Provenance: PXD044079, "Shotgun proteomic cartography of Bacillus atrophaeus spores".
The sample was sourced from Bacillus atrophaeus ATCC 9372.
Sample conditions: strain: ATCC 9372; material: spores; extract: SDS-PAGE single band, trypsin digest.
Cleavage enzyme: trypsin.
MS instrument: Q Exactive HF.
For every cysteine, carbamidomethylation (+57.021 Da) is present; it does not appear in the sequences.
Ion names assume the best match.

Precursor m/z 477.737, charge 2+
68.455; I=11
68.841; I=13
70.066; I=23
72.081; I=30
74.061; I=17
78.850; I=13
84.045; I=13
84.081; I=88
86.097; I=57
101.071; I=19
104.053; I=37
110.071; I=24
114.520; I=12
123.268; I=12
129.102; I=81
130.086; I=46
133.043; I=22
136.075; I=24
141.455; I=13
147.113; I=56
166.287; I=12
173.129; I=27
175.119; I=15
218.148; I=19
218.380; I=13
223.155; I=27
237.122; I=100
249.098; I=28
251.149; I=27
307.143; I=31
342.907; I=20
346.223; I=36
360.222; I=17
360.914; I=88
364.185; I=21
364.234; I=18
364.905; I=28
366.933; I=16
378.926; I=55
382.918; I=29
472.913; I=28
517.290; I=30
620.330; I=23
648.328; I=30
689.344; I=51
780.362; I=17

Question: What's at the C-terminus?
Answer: Lysine [K].

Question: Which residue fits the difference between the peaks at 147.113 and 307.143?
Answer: The separation is 160.030, consistent with cysteine (C) with carbamidomethylation at residue mass 160.031.

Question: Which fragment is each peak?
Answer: {"147.113": "y1+ +K", "307.143": "y2+ +C", "517.290": "b4+", "648.328": "b5+ +M", "129.102": "y1-H2O+", "130.086": "y1-NH3+", "620.330": "a5+", "72.081": "imm. V", "84.081": "imm. K-NH3", "104.053": "imm. M", "133.043": "imm. C(cam)"}

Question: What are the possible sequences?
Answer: VRFNMCK [0.90]

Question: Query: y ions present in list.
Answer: y1 and y2.